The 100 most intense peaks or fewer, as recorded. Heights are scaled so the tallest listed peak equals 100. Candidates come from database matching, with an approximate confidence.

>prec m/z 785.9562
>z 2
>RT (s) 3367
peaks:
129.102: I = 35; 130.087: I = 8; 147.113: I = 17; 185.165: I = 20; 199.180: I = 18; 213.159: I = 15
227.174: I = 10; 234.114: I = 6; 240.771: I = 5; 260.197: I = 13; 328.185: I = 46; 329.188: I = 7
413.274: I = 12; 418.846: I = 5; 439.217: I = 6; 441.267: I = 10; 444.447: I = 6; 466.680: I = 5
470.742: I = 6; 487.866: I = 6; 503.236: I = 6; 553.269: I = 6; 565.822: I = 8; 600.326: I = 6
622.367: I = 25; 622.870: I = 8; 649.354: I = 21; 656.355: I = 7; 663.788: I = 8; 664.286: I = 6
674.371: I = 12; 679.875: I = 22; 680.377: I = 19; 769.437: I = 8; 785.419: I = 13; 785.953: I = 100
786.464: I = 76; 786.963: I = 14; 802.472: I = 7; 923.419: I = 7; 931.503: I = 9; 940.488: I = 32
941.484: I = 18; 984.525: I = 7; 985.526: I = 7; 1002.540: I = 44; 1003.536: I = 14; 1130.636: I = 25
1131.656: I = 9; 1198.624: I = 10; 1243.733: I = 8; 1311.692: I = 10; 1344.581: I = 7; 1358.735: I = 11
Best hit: IVDIKAEKGEDILK
Probability: 0.99
Other possibilities: none close
Modifications: none
Calculated mass: 1569.8978 Da
Explained intensity: 68%
Bonds covered: 10 of 13
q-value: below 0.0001
Species: Bacillus atrophaeus
Marked peaks:
- y1-H2O, 129.10
- y1-NH3, 130.09
- y1, 147.11
- a2, 185.17
- int. IL-CO, 199.18
- b2, 213.16
- int. IL, 227.17
- y2, 260.20
- b3, 328.19
- b3 M+1, 329.19
- a4, 413.27
- b4, 441.27
- y10 2+, 565.82
- y5-NH3, 600.33
- y11 2+, 622.37
- y11 2+ M+1, 622.87
- b12 2+, 656.36
- y6, 674.37
- y12 2+, 679.88
- y12 2+ M+1, 680.38
- b7, 769.44
- precursor 2+, 785.95
- y7, 802.47
- y8, 931.50
- y9-H2O, 984.53
- y9-H2O M+1, 985.53
- y9, 1002.54
- y9 M+1, 1003.54
- y10, 1130.64
- b11, 1198.62
- y11, 1243.73
- b12, 1311.69
- y12, 1358.74

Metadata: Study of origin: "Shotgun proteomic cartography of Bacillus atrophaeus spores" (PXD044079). organism=Bacillus atrophaeus ATCC 9372. Sample conditions: strain: ATCC 9372; material: spores; extract: SDS-PAGE single band, trypsin digest. Peptides were produced with trypsin as the protease. Analysis was carried out on Q Exactive HF.